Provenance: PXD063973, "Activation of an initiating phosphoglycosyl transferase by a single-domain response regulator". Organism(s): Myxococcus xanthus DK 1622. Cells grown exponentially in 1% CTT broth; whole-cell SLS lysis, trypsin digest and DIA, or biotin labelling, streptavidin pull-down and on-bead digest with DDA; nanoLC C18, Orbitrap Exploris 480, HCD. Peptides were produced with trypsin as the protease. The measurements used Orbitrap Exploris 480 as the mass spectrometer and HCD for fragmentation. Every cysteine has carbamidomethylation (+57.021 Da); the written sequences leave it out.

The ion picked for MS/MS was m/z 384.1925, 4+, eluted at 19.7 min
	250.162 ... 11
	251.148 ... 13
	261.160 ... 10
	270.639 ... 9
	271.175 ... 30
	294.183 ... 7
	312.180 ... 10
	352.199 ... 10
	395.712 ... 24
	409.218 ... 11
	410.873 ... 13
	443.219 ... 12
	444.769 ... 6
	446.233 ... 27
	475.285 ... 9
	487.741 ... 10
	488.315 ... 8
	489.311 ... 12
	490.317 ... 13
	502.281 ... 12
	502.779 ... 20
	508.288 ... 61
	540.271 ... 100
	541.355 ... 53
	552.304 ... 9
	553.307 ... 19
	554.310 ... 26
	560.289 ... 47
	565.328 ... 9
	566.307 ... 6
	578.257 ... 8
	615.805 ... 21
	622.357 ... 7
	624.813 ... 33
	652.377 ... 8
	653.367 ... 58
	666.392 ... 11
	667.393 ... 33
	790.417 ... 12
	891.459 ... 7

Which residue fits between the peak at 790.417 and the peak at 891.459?
The separation is 101.042, consistent with threonine (T) at residue mass 101.048.

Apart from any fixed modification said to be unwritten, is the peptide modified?
Modifications to report: none.

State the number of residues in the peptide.
Residue count: 13.

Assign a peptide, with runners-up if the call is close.
IGDEDLTHLPMHR
Certainty: 99%
Alternative assignments: none

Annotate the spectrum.
* 540.271 = y4
* 653.367 = y5
* 560.289 = y9^2
* 624.813 = y10^2
* 446.233 = y7^2
* 395.712 = y6^2
* 615.805 = y10-H2O^2
* 502.779 = y8^2
* 443.219 = y3
* 790.417 = y6
* 312.180 = y2
* 352.199 = internal LTH
* 270.639 = y4^2
* 891.459 = y7